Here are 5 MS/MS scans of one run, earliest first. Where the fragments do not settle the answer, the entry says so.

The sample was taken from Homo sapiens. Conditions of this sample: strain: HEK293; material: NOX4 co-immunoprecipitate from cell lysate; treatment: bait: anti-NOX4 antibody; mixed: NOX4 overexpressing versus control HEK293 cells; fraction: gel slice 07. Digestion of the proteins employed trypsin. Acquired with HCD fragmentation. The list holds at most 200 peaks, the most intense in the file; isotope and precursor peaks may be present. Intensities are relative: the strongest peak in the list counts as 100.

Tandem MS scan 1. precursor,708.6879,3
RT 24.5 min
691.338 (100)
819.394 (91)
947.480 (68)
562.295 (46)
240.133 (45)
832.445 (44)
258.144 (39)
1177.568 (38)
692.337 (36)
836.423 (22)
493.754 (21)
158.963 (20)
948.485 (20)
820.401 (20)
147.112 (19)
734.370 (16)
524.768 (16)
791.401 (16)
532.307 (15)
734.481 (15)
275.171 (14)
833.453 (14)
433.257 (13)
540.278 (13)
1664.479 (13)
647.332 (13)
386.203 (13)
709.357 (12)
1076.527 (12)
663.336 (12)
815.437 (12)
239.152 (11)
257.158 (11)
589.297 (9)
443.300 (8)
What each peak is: 147.112 [y1 +K], 275.171 [y2 +Q], 532.307 [y4 +KE], 647.332 [y5 +D], 832.445 [y7 +GK], 1076.527 [y9 +EN[Deamidated]], 433.257 [b3 +RYL], 562.295 [b4 +E], 691.338 [b5 +E], 819.394 [b6 +Q], 947.480 [b7 +K], 524.768 [b8 2+ +T], 1177.568 [b9 +E], 589.297 [b9 2+], 257.158 [y2-H2O], 258.144 [y2-NH3], 386.203 [y3-H2O], 815.437 [y7-NH3], 791.401 [a6], 692.337 [b5 13C], 820.401 [b6 13C], 833.453 [y7 13C], 948.485 [b7 13C]
Best candidate: RYLEEQKTEN[Deamidated]GKDKEQK 99%
Intensity explained: 76%; Taxon: Homo sapiens

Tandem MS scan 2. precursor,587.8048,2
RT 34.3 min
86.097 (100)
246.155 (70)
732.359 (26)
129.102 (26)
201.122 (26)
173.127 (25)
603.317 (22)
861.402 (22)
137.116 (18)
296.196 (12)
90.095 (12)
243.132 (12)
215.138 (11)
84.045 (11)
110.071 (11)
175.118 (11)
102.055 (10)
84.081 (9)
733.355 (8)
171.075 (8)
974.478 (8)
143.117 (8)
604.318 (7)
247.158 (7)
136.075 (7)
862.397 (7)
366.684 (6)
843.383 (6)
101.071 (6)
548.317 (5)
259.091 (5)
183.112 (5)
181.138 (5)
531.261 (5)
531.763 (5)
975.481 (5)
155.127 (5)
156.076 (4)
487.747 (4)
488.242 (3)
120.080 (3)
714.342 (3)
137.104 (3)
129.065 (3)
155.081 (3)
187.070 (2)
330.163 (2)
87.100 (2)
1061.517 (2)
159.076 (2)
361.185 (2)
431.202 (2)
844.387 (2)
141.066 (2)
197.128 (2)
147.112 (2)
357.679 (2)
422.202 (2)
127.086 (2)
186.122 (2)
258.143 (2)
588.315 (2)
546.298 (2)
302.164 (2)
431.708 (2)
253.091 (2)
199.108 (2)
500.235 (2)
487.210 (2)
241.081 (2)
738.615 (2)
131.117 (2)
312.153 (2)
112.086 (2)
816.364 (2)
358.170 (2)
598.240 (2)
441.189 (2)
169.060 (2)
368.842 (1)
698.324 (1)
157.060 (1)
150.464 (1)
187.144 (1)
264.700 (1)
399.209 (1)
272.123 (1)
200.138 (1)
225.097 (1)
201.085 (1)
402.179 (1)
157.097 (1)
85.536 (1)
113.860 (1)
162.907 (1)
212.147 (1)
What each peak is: 175.118 [y1 +R], 246.155 [y2 +A], 361.185 [y3 +D], 546.298 [y5 +GK], 603.317 [y6 +G], 302.164 [y6 2+], 732.359 [y7 +E], 366.684 [y7 2+], 861.402 [y8 +E], 431.202 [y8 2+], 974.478 [y9 +L], 487.747 [y9 2+], 1061.517 [y10 +S], 531.261 [y10 2+], 201.122 [b2 +LS], 714.342 [y7-H2O], 357.679 [y7-H2O 2+], 358.170 [y7-NH3 2+], 843.383 [y8-H2O], 422.202 [y8-H2O 2+], 183.112 [b2-H2O], 296.196 [b3-H2O], 173.127 [a2], 159.076 [int(EG-CO)], 169.060 [int(EG-H2O)], 186.122 [int(GK)], 187.070 [int(EG)], 215.138 [int(LE-CO)], 241.081 [int(EE-H2O)], 243.132 [int(LE)], 259.091 [int(EE)], 312.153 [int(SLE-H2O)], 330.163 [int(SLE)], 84.045 [E-H2O immonium], 84.081 [K-NH3 immonium], 86.097 [L/I immonium], 102.055 [E immonium], 112.086 [R-NH3 immonium], 87.100 [L/I immonium 13C], 247.158 [y2 13C], 531.763 [y10 2+ 13C], 604.318 [y6 13C], 844.387 [y8-H2O 13C], 975.481 [y9 13C]
Best candidate: LSLEEGGKDAR 99%
Intensity explained: 71%; Taxon: Homo sapiens

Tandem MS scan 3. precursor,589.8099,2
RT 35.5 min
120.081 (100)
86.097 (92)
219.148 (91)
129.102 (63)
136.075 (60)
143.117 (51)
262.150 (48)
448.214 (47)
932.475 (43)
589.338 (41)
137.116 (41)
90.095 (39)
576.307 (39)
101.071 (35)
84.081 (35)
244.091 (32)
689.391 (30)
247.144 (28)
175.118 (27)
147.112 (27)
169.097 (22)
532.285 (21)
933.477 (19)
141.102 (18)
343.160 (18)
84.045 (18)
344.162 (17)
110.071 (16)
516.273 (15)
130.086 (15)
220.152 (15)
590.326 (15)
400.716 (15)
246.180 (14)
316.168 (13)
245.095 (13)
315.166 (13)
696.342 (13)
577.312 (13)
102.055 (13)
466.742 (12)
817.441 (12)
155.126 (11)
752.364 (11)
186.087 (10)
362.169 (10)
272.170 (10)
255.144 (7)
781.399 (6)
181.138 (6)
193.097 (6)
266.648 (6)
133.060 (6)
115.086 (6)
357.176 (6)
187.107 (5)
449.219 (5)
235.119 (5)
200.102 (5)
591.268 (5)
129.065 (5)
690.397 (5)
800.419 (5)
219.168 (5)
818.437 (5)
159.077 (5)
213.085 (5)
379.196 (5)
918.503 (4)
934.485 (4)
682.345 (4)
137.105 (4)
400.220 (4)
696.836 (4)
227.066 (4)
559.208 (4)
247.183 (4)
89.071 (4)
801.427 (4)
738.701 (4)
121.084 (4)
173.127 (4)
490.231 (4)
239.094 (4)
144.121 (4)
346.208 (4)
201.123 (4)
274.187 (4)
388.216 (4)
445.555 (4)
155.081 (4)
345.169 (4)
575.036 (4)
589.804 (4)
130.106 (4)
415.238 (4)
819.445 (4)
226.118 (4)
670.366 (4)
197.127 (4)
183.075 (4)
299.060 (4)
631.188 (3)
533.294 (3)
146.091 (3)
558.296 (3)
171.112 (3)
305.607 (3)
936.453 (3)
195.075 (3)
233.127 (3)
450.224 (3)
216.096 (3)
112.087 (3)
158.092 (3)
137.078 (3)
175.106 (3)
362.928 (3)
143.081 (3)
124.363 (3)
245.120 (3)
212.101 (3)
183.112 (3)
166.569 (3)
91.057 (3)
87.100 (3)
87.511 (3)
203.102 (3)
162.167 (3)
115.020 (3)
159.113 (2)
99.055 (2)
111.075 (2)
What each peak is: 175.118 [y1 +R], 262.150 [y2 +S], 448.214 [y4 +GE], 576.307 [y5 +K], 689.391 [y6 +L], 817.441 [y7 +Q], 932.475 [y8 +N[Deamidated]], 466.742 [y8 2+], 516.273 [y9 2+ +V], 247.144 [b2 +FV], 362.169 [b3 +N[Deamidated]], 490.231 [b4 +Q], 158.092 [y1-NH3], 245.120 [y2-NH3], 558.296 [y5-H2O], 800.419 [y7-NH3], 400.220 [y7-H2O 2+], 400.716 [y7-NH3 2+], 219.148 [a2], 216.096 [int(N[Deamidated]Q-CO)], 244.091 [int(N[Deamidated]Q)], 315.166 [int(KGE)], 343.160 [int(VN[Deamidated]Q)], 357.176 [int(N[Deamidated]QL)], 84.045 [E-H2O immonium], 84.081 [K-NH3 immonium], 86.097 [L/I immonium], 101.071 [Q immonium], 102.055 [E immonium], 112.087 [R-NH3 immonium], 120.081 [F immonium], 87.100 [L/I immonium 13C], 121.084 [F immonium 13C], 220.152 [a2 13C], 245.095 [int(N[Deamidated]Q) 13C], 449.219 [y4 13C], 450.224 [y4 13C2], 577.312 [y5 13C], 690.397 [y6 13C], 801.427 [y7-NH3 13C], 818.437 [y7 13C], 819.445 [y7 13C2], 933.477 [y8 13C], 934.485 [y8 13C2]
Best candidate: FVN[Deamidated]QLKGESR 99%
Intensity explained: 53%; Taxon: Homo sapiens

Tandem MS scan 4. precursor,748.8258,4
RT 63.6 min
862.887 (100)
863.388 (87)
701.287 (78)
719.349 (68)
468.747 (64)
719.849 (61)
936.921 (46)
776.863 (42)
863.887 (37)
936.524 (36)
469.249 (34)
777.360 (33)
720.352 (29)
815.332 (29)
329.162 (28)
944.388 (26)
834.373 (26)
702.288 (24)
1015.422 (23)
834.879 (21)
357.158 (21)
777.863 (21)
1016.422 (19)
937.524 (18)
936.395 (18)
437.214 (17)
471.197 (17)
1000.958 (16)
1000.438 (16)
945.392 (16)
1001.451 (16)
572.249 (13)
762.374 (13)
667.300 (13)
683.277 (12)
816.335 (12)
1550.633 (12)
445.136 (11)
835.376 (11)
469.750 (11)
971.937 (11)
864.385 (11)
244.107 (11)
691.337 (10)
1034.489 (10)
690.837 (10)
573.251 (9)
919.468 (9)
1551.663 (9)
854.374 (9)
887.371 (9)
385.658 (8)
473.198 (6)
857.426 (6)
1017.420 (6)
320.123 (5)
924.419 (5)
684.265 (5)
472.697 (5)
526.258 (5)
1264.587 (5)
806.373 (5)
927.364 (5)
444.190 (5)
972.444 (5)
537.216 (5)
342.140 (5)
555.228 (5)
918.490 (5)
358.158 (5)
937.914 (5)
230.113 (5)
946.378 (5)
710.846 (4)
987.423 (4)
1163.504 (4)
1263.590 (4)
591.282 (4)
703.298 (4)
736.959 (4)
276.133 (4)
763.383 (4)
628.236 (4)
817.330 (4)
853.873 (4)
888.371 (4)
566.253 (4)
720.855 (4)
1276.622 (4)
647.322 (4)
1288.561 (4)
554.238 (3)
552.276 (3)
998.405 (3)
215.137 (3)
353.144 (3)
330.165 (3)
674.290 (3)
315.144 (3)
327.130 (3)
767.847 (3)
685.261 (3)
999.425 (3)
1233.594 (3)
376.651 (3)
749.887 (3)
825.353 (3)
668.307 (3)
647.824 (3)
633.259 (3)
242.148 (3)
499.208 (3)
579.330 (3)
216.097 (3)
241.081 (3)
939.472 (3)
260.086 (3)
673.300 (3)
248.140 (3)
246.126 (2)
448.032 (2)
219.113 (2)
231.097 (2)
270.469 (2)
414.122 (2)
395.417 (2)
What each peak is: 437.214 [y3 +FDR], 219.113 [y3 2+], 566.253 [y4 +E], 667.300 [y5 +T], 468.747 [y7 2+ +IR], 526.258 [y8 2+ +D], 647.322 [y10 2+ +LE], 690.837 [y11 2+ +S], 719.349 [y12 2+ +G], 776.863 [y13 2+ +D], 834.373 [y14 2+ +D], 862.887 [y15 2+ +G], 971.937 [y17 2+ +AF], 1000.438 [y18 2+ +G], 806.373 [y6-NH3], 919.468 [y7-NH3], 1034.489 [y8-NH3], 1276.622 [y10-NH3], 767.847 [y13-H2O 2+], 853.873 [y15-H2O 2+], 854.374 [y15-NH3 2+], 216.097 [int(NT)], 231.097 [int(TE)], 244.107 [int(WG)], 260.086 [int(DGS)], 276.133 [int(GAF)], 315.144 [int(WGA)], 320.123 [int(FGD)], 330.165 [int(SLE)], 358.158 [int(LED)], 469.249 [y7 2+ 13C], 469.750 [y7 2+ 13C2], 647.824 [y10 2+ 13C], 668.307 [y5 13C], 691.337 [y11 2+ 13C], 719.849 [y12 2+ 13C], 720.352 [y12 2+ 13C2], 720.855 [y12 2+ 13C3], 777.360 [y13 2+ 13C], 777.863 [y13 2+ 13C2], 834.879 [y14 2+ 13C], 835.376 [y14 2+ 13C2], 863.388 [y15 2+ 13C], 863.887 [y15 2+ 13C2], 864.385 [y15 2+ 13C3], 972.444 [y17 2+ 13C]
Best candidate: [Acetyl]-M[Oxidation]C[Carbamidomethyl]INTEWGAFGDDGSLEDIRTEFDR 90%
Intensity explained: 53%; Taxon: Homo sapiens

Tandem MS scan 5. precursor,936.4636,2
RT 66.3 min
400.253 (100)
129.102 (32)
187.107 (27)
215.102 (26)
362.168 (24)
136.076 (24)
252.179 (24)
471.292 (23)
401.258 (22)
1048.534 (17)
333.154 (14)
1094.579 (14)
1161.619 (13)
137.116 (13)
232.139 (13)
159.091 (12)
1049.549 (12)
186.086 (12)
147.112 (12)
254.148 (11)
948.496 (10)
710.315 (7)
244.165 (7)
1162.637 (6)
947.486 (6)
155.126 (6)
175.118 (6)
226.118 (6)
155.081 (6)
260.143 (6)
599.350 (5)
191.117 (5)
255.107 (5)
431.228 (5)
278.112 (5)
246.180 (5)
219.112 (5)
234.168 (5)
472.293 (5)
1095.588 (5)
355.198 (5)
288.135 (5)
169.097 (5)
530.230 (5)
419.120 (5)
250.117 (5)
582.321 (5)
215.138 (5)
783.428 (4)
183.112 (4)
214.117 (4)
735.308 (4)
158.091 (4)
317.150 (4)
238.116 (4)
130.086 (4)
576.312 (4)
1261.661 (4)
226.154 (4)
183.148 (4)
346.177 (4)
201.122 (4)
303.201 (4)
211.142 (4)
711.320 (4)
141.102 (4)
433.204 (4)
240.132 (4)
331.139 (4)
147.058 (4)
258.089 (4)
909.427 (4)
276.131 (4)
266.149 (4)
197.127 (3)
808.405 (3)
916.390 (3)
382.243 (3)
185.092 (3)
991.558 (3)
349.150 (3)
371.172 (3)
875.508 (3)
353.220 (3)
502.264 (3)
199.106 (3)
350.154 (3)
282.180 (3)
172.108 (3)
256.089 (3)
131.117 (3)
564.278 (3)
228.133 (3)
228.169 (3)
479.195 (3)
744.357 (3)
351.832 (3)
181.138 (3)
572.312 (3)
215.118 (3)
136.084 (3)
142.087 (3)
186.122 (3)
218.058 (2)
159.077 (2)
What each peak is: 147.112 [y1 +K], 246.180 [y2 +V], 303.201 [y3 +G], 400.253 [y4 +P], 471.292 [y5 +A], 599.350 [y6 +Q], 947.486 [y9 +SNF], 1048.534 [y10 +T], 1161.619 [y11 +L], 215.102 [b2 +DV], 362.168 [b3 +F], 433.204 [b4 +A], 710.315 [b6 +NY], 129.102 [y1-H2O], 130.086 [y1-NH3], 228.169 [y2-H2O], 382.243 [y4-H2O], 582.321 [y6-NH3], 572.312 [y11-H2O 2+], 187.107 [a2], 141.102 [int(AP-CO)], 155.081 [int(PG)], 158.091 [int(AN-CO)], 169.097 [int(AP)], 186.086 [int(AN)], 191.117 [int(FA-CO)], 197.127 [int(LT-H2O)], 215.138 [int(LT)], 219.112 [int(FA)], 226.118 [int(APG)], 250.117 [int(NY-CO)], 254.148 [int(PGV)], 276.131 [int(FQ)], 278.112 [int(NY)], 333.154 [int(FAN)], 349.150 [int(ANY)], 136.076 [Y immonium], 401.258 [y4 13C], 472.293 [y5 13C], 711.320 [b6 13C], 948.496 [y9 13C]
Best candidate: DVFANYLTSNFQAPGVK with an M+1 precursor 80% / DVFAN[Deamidated]YLTSNFQAPGVK 10%
Taxon: Homo sapiens